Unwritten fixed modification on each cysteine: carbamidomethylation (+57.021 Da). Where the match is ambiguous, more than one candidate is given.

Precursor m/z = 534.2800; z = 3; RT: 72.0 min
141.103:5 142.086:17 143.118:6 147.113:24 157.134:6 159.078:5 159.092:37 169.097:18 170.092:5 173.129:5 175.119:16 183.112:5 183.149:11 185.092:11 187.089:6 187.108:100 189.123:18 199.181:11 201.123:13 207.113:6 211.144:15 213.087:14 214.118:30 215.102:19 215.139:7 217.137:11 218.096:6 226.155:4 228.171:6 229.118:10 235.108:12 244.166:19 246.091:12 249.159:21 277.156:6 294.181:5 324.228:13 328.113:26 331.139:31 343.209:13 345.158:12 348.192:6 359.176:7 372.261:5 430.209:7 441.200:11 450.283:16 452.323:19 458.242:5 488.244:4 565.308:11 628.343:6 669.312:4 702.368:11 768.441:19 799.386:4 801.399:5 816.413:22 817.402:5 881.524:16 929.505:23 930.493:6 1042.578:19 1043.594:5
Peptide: DVVNMLLNHDRFK
Posterior probability: 0.99
Bond coverage: 8 of 12
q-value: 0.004
Source protein: Alpha-1,4 glucan phosphorylase (PYGB, F6ZD04)
Position in protein: 761-773
Precursor neutral mass: 1599.818 Da
Order not shown by the fragments: D1-V2, V3-M5
What each peak is:
141.103 5 unknown
142.086 17 unknown
143.118 6 unknown
147.113 24 y(1)
157.134 6 unknown
159.078 5 unknown
159.092 37 unknown
169.097 18 unknown
170.092 5 unknown
173.129 5 unknown
175.119 16 unknown
183.112 5 unknown
183.149 11 unknown
185.092 11 unknown
187.089 6 unknown
187.108 100 a(2)
189.123 18 unknown
199.181 11 unknown
201.123 13 unknown
207.113 6 unknown
211.144 15 unknown
213.087 14 unknown
214.118 30 unknown
215.102 19 b(2)
215.139 7 unknown
217.137 11 unknown
218.096 6 unknown
226.155 4 unknown
228.171 6 unknown
229.118 10 unknown
235.108 12 unknown
244.166 19 unknown
246.091 12 unknown
249.159 21 unknown
277.156 6 y(2)-NH3
294.181 5 y(2)
324.228 13 unknown
328.113 26 unknown
331.139 31 unknown
343.209 13 unknown
345.158 12 int VNM
348.192 6 unknown
359.176 7 int NML
372.261 5 unknown
430.209 7 unknown
441.200 11 unknown
450.283 16 y(3)
452.323 19 unknown
458.242 5 int VNML
488.244 4 unknown
565.308 11 y(4)
628.343 6 unknown
669.312 4 unknown
702.368 11 y(5)
768.441 19 unknown
799.386 4 y(6)-NH3
801.399 5 unknown
816.413 22 y(6)
817.402 5 unknown
881.524 16 unknown
929.505 23 unknown
930.493 6 unknown
1042.578 19 y(8)
1043.594 5 unknown

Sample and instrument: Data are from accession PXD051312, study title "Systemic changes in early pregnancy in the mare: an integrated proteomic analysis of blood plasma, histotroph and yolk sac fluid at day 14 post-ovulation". The biological source of the sample is Equus caballus. The study examines systemic proteome changes in early equine pregnancy by comparing blood plasma from pregnant and non-pregnant Thoroughbred mares at day 14 after ovulation. Plasma results were aligned with proteomes of uterine fluid (histotroph) and conceptus yolk sac fluid from 14-day pregnant mares. Peptides were generated by digestion with trypsin. Fragmentation was done with HCD.